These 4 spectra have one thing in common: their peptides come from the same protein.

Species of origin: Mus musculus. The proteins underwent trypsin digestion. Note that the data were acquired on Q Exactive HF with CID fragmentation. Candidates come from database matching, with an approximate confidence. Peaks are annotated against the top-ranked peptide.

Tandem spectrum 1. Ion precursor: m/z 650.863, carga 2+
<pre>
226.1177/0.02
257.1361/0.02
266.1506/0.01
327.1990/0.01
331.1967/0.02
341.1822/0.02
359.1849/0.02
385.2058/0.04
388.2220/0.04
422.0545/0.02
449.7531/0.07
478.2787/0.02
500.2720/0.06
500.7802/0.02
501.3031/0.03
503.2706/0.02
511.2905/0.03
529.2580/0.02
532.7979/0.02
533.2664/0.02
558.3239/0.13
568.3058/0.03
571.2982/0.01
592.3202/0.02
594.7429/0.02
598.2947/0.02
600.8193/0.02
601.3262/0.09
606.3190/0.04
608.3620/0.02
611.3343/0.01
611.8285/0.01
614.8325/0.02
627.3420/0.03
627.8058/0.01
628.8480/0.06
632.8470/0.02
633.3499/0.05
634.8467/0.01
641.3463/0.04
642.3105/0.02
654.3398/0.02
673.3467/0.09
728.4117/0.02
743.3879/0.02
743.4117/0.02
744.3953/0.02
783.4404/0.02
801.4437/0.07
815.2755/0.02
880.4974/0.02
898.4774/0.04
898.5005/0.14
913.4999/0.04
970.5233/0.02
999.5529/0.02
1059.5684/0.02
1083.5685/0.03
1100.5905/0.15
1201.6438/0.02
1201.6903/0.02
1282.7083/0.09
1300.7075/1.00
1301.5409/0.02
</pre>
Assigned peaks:
  331.1967 y3 +PSK
  388.2220 y4 +G
  501.3031 y5 +L
  558.3239 y6 +G
  673.3467 y7 +N(+0.98)
  801.4437 y8 +K
  898.5005 y9 +P
  449.7531 y9²⁺
  999.5529 y10 +T
  1100.5905 y11 +T
  1201.6438 y12 +T
  601.3262 y12²⁺
  500.2720 b5
  743.3879 b7 +KN(+0.98)
  913.4999 b9 +GL
  970.5233 b10 +G
  783.4404 y8-H2O
  880.4974 y9-H2O
  1083.5685 y11-NH3
  592.3202 y12-H2O²⁺
  385.2058 b4-H2O
  611.3343 b6-NH3
  1300.7075 p
  341.1822 int. PKN(+0.98)
  511.2905 int. PKN(+0.98)GL
  568.3058 int. PKN(+0.98)GLG
Top candidate: VTTTPKN(+0.98)GLGPSK - near certain

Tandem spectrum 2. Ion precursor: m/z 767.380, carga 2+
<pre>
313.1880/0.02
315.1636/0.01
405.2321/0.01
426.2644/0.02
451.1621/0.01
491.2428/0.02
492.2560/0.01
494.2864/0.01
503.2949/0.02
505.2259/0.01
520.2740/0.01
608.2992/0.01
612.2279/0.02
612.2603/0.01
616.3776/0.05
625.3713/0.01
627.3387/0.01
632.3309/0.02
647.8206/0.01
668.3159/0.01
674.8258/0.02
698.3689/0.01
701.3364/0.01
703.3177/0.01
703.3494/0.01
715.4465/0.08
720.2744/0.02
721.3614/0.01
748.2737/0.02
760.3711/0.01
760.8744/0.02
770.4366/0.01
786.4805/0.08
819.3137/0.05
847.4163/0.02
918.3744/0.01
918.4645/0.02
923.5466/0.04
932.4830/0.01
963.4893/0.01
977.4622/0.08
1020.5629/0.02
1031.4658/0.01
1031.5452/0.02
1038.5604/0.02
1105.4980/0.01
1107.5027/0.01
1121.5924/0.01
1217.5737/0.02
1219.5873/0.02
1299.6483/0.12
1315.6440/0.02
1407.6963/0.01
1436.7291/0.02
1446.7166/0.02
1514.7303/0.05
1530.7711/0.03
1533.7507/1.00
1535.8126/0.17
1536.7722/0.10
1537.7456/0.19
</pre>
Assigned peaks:
  503.2949 y4
  616.3776 y5 +L
  715.4465 y6 +V
  786.4805 y7 +A
  923.5466 y8 +H
  1038.5604 y9 +D
  1299.6483 y11 +C(+57.02)T
  1446.7166 y12 +F
  748.2737 b6
  819.3137 b7 +A
  918.3744 b8 +V
  1031.4658 b9 +L
  1020.5629 y9-H2O
  1121.5924 y10-H2O
  720.2744 a6
  1533.7507 p
Top candidate: SFC(+57.02)TDHAVLVQTR - near certain

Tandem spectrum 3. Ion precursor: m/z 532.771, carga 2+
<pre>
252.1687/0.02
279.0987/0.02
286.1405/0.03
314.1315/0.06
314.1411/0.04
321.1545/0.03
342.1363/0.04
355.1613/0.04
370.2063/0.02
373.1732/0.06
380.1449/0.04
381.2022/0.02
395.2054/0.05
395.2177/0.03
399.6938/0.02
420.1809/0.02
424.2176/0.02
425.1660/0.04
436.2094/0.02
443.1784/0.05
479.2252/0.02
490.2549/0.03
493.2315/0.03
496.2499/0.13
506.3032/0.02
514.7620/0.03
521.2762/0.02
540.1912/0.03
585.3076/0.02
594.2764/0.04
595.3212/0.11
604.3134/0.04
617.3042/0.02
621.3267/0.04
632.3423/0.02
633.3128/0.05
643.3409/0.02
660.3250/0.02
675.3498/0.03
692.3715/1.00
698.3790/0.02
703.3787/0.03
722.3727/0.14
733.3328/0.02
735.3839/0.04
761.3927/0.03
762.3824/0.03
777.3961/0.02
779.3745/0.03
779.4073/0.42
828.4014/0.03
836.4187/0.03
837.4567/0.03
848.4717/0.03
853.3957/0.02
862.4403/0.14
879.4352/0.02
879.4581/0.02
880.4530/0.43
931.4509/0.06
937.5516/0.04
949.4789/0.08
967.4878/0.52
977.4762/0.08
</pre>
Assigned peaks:
  395.2054 y3 +GYR
  496.2499 y4 +T
  595.3212 y5 +V
  692.3715 y6 +P
  779.4073 y7 +S
  880.4530 y8 +T
  967.4878 y9 +S
  286.1405 b3 +PST
  373.1732 b4 +S
  321.1545 y2-NH3
  479.2252 y4-NH3
  675.3498 y6-NH3
  761.3927 y7-H2O
  762.3824 y7-NH3
  381.2022 y7-H2O²⁺
  862.4403 y8-H2O
  949.4789 y9-H2O
  355.1613 b4-H2O
Top candidate: PSTSPVTGYR - near certain

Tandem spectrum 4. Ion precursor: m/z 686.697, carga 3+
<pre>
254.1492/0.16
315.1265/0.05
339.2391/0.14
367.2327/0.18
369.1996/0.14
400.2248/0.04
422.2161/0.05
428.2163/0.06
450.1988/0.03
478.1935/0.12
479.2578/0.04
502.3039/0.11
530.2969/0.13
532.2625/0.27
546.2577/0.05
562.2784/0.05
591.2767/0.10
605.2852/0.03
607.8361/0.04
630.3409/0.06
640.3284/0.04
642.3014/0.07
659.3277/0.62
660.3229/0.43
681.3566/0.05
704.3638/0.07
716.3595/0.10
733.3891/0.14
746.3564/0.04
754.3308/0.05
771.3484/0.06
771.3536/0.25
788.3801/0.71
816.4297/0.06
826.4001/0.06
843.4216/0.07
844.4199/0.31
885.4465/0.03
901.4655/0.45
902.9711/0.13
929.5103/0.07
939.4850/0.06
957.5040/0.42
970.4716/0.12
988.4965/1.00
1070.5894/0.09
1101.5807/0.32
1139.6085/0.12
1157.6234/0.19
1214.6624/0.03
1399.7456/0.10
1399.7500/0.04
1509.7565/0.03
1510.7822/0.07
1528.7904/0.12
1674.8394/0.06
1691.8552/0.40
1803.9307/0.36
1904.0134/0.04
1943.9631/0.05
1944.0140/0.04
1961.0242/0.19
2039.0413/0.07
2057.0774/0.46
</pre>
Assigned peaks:
  369.1996 y3 +GHR
  532.2625 y4 +Y
  660.3229 y5 +Q
  788.3801 y6 +Q
  901.4655 y7 +I
  988.4965 y8 +S
  1101.5807 y9 +I
  1214.6624 y10 +L
  607.8361 y10²⁺
  1399.7456 y12 +GQ
  1528.7904 y13 +E
  1691.8552 y14 +Y
  902.9711 y15²⁺ +I
  1904.0134 y16 +V
  1961.0242 y17 +G
  254.1492 b3 +PGV
  367.2327 b4 +I
  530.2969 b5 +Y
  716.3595 b7 +EG
  844.4199 b8 +Q
  957.5040 b9 +L
  1070.5894 b10 +I
  1157.6234 b11 +S
  771.3536 y6-NH3
  1510.7822 y13-H2O
  1944.0140 y17-NH3
  939.4850 b9-H2O
  1139.6085 b11-H2O
  339.2391 a4
  502.3039 a5
  816.4297 a8
  929.5103 a9
  428.2163 int. EGQL
  478.1935 int. YEGQ
Top candidate: PGVIYEGQLISIQQYGHR - near certain

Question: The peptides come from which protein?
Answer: Fibronectin (Fn1, P11276).